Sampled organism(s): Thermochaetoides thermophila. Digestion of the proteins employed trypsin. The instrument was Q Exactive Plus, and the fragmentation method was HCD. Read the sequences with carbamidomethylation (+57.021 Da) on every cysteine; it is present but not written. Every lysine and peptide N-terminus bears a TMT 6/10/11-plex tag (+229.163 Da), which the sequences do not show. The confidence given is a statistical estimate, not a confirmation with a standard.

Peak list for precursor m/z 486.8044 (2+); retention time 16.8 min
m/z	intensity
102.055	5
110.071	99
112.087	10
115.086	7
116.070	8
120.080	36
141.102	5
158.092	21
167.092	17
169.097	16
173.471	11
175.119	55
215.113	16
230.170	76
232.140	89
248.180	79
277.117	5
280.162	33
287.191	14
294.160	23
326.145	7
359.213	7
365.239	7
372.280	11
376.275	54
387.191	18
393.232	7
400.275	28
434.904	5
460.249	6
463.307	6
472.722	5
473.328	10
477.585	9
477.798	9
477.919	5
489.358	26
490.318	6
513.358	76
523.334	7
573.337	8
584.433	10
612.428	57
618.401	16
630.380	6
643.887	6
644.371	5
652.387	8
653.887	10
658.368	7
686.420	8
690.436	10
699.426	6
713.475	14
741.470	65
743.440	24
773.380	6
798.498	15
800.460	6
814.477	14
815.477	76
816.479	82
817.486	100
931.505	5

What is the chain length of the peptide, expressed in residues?
It contains 7 residues.

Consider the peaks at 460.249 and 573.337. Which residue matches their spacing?
Here the gap is 113.088, a match for leucine or isoleucine (L/I) with its residue mass of 113.084.

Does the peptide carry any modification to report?
None.

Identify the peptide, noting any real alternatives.
1. GLLVEGR: 99%

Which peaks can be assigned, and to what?
imm E = 102.055, imm R-NH3 = 112.087, y1-NH3+ = 158.092, y1+ = 175.119, y2-NH3+ = 215.113, tag ion = 230.170, y2+ = 232.140, b1+ = 287.191, a2+ = 372.280, b2+ = 400.275, y4+ = 460.249, prec-H2O++ = 477.798, b3+ = 513.358, y5+ = 573.337, a4+ = 584.433, b4+ = 612.428, y6+ = 686.420, a5+ = 713.475, b5+ = 741.470

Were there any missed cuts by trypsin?
No.

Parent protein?
Ribosome assembly protein 1 (CTHT_0026940, G0S6U8, Chaetomium thermophilum), residues 1070 to 1076.